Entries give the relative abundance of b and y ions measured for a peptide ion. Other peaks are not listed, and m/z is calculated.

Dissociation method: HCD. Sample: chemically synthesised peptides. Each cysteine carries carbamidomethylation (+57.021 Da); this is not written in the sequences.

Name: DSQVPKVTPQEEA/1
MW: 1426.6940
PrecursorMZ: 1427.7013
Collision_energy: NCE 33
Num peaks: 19
203.07 2 b2+
331.12 43 b3+
430.19 34 b4+
476.20 3 y4+
527.25 5 b5+
573.25 62 y5+
655.34 7 b6+
674.30 22 y6+
754.41 65 b7+
773.37 2 y7+
855.46 50 b8+
901.46 3 y8+
952.51 2 b9+
998.52 100 y9+
1080.57 2 b10+
1097.58 6 y10+
1209.61 3 b11+
1312.67 7 y12+
1338.65 3 b12+

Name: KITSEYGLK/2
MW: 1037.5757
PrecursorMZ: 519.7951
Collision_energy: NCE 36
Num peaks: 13
147.11 21 y1+
242.19 9 b2+
260.20 9 y2+
317.22 28 y3+
343.23 2 b3+
480.28 37 y4+
559.31 2 b5+
609.32 7 y5+
696.36 20 y6+
779.39 11 b7+
797.40 100 y7+
892.48 4 b8+
910.49 38 y8+

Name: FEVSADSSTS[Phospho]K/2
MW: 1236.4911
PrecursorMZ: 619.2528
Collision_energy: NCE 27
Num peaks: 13
147.11 3 y1+
277.12 100 b2+
314.11 2 y2+
376.19 13 b3+
463.22 2 b4+
481.20 4 y9++
502.19 3 y4+
589.22 8 y5+
704.25 11 y6+
775.29 13 y7+
862.32 47 y8+
961.39 52 y9+
1090.43 5 y10+

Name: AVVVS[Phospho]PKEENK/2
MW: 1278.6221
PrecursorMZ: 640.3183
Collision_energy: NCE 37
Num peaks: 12
147.11 22 y1+
171.11 100 b2+
261.16 27 y2+
270.18 43 b3+
372.70 4 y6++
390.20 10 y3+
519.24 22 y4+
555.27 6 y9++
647.34 7 y5+
744.39 59 y6+
911.39 6 y7+
1109.52 5 y9+